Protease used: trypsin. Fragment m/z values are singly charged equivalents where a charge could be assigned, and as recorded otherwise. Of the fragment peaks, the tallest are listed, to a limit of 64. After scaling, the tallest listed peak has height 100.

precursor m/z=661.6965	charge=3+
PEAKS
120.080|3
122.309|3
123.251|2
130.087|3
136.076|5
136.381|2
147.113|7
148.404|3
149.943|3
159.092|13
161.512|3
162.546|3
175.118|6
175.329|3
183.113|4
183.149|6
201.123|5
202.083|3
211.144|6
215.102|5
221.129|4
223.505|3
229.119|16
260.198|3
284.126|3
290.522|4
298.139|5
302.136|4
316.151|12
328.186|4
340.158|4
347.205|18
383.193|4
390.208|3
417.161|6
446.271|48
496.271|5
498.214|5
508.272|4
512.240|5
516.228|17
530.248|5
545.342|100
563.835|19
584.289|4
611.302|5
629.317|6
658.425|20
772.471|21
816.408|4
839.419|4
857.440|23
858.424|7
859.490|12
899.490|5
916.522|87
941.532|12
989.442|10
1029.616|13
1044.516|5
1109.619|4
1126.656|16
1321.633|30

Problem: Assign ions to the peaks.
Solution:
y(5) 545.342
y(9) 916.522
y(4) 446.271
b(8) 857.440
y(7) 772.471
y(6) 658.425
y(11)(2+) 563.835
y(3) 347.205
y(11) 1126.656
b(2) 229.119
y(10) 1029.616
y(8) 859.490
b(3) 316.151
int PL-CO 183.149
int DSVD 417.161
int PL 211.144
b(6) 629.317
y(1) 175.118
b(5) 530.248
b(3)-H2O 298.139
a(2) 201.123
int VD 215.102
b(6)-H2O 611.302
y(9)-NH3 899.490
b(5)-H2O 512.240
b(8)-H2O 839.419
int DSV 302.136
y(11)-NH3 1109.619
int DVL 328.186
int DPLG 383.193
int DSV-H2O 284.126
int SN 202.083

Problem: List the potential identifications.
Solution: IDSVDVLDPLGSNIVVATR
Posterior probability: 0.99